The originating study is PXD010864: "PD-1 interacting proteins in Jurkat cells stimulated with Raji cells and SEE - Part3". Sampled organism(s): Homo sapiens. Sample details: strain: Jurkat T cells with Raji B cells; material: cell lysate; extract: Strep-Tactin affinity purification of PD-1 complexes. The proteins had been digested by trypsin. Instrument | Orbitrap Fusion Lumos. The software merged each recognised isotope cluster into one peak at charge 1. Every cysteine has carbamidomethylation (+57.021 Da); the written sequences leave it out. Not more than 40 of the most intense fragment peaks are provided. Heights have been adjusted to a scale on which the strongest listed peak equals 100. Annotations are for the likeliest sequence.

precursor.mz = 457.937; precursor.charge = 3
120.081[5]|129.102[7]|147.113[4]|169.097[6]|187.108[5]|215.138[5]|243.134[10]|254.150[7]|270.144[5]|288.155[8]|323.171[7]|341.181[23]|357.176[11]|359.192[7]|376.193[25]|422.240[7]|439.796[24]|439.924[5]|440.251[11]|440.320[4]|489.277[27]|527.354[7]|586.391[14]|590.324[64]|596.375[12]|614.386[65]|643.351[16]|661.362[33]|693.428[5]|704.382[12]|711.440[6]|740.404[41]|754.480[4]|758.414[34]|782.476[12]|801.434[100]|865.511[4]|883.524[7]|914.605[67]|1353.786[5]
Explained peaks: -
Putative peptide: no confident match
Neutral mass: 1370.789 Da